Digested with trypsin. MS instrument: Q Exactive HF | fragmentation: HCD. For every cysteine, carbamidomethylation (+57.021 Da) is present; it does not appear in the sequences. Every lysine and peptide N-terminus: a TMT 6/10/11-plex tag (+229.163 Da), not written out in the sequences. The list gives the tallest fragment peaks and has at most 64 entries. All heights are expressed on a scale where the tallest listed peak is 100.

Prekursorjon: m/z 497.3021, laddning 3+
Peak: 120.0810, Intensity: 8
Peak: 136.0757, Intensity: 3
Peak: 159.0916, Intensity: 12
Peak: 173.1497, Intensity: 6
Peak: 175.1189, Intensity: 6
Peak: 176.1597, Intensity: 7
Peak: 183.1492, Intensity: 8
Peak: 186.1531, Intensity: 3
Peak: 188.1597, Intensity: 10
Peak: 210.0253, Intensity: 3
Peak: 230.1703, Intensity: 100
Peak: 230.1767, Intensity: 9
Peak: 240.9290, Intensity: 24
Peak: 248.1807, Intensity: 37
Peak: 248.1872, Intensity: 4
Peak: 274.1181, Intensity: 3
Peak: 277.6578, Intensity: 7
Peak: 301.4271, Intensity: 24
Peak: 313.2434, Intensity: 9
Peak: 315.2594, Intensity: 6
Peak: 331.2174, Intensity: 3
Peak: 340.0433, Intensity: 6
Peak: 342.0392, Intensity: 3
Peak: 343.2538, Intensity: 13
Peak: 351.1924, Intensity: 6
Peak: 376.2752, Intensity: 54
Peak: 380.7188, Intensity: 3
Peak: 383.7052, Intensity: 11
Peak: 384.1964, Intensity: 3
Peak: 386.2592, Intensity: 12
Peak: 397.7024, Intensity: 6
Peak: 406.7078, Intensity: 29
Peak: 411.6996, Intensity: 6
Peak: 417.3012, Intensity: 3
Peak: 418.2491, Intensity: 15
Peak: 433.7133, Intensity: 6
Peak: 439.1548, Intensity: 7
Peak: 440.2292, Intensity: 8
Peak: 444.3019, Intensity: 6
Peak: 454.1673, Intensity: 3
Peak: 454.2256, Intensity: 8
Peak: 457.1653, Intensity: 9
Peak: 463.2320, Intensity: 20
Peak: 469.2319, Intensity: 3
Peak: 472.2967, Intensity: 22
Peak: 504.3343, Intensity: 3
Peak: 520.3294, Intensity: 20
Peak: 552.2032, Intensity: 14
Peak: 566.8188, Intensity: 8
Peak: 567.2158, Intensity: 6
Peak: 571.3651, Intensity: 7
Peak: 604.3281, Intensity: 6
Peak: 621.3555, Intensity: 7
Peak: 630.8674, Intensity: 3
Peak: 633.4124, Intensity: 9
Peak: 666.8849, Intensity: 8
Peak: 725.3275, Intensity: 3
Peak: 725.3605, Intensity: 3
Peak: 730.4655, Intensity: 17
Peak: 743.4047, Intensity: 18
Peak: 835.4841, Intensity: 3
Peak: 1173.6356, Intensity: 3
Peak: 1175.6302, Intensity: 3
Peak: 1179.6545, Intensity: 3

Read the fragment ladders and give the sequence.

The neutral mass calculated from the precursor m/z 497.3021 and charge 3+ is 1488.884 Da.

The y series is read from the C-terminus and starts from water plus a proton (19.018):
y1 376.2752: +357.2574 = K(+229.16)
y3 520.3294: +144.0542 = a gap consistent with G + S
y4 633.4124: +113.0830 = L/I
y5 730.4655: +97.0531 = P
Mass difference, last y ion to MH+: 759.43 = an unresolved gap

b series (read from the N-terminus; start 1.007, a proton):
b1 331.2174: +330.2101 = T with the terminal +229.16
b2 418.2491: +87.0317 = S
b3 604.3281: +186.0790 = W

Between the cleavages of b 604.3281 and y 730.4655, by the precursor mass: 156.11 = R

Putting the steps together: TSWRPL(144.0542 Da)K. This is not a full sequence. L = Leu or Ile.

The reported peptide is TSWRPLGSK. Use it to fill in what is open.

Gap 144.0542 -> GS (144.053)
Peptide mass: 1488.882 Da (calculated).

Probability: 99%
Labelled peaks: immonium W at 159.0916; intact tag at 230.1703; b1+ at 331.2174; y1+ at 376.2752; b4++ at 380.7188; b2+ at 418.2491; y3+ at 520.3294; b3+ at 604.3281; y4+ at 633.4124; y5+ at 730.4655; b4-NH3+ at 743.4047